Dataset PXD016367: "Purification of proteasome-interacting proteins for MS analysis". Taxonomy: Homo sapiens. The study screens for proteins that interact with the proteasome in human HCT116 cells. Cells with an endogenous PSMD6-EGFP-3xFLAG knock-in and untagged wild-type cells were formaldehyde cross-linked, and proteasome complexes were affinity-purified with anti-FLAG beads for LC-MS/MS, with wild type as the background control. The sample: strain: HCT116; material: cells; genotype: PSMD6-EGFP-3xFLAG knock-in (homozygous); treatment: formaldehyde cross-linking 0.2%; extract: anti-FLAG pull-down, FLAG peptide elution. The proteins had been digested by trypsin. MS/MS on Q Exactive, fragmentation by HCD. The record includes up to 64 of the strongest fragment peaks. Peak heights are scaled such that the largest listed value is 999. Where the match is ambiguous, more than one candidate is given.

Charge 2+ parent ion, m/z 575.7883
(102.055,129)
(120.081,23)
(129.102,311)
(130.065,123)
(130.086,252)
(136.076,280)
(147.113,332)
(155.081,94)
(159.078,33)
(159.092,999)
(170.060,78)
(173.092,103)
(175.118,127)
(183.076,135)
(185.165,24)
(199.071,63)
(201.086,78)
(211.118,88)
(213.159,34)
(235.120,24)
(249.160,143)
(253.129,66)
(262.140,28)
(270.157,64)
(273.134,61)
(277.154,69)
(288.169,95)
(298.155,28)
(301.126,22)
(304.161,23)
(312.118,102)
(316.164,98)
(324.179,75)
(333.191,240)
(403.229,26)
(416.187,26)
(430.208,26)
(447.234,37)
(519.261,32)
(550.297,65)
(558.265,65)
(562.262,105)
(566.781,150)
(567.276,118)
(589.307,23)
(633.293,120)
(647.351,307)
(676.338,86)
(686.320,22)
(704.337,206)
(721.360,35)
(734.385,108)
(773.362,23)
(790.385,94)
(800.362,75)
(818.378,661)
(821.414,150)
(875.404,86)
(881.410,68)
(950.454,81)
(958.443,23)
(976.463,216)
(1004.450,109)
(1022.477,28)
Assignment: [Acetyl]-ARYEAANWK
Conf.: 0.85
Mods: acetylation on the N-terminus
Elemental formula: C52H75N15O15
Calculated monoisotopic mass: 1149.5567 Da
Mass error: +4.6 ppm
Share of listed intensity explained: 70%
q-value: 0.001
Organism: Homo sapiens
Precursor neutral mass: 1149.562 Da
Peaks accounted for:
(102.055,129) [imm. E]
(120.081,23) [none]
(129.102,311) [y1-18]
(130.065,123) [none]
(130.086,252) [y1-17]
(136.076,280) [imm. Y]
(147.113,332) [y1]
(155.081,94) [none]
(159.078,33) [none]
(159.092,999) [imm. W]
(170.060,78) [none]
(173.092,103) [internal EA-28]
(175.118,127) [none]
(183.076,135) [internal EA-18]
(185.165,24) [none]
(199.071,63) [none]
(201.086,78) [internal EA]
(211.118,88) [none]
(213.159,34) [none]
(235.120,24) [none]
(249.160,143) [none]
(253.129,66) [b2-17]
(262.140,28) [none]
(270.157,64) [b2]
(273.134,61) [internal NW-28]
(277.154,69) [none]
(288.169,95) [none]
(298.155,28) [none]
(301.126,22) [internal NW]
(304.161,23) [none]
(312.118,102) [none]
(316.164,98) [y2-17]
(324.179,75) [none]
(333.191,240) [y2]
(403.229,26) [none]
(416.187,26) [b3-17]
(430.208,26) [y3-17]
(447.234,37) [y3]
(519.261,32) [y8(2+)]
(550.297,65) [none]
(558.265,65) [none]
(562.262,105) [b4]
(566.781,150) [parent-18(2+)]
(567.276,118) [parent-17(2+)]
(589.307,23) [y5]
(633.293,120) [b5]
(647.351,307) [none]
(676.338,86) [a6]
(686.320,22) [b6-18]
(704.337,206) [b6]
(721.360,35) [none]
(734.385,108) [none]
(773.362,23) [none]
(790.385,94) [a7]
(800.362,75) [b7-18]
(818.378,661) [b7]
(821.414,150) [none]
(875.404,86) [none]
(881.410,68) [y7]
(950.454,81) [none]
(958.443,23) [none]
(976.463,216) [a8]
(1004.450,109) [b8]
(1022.477,28) [none]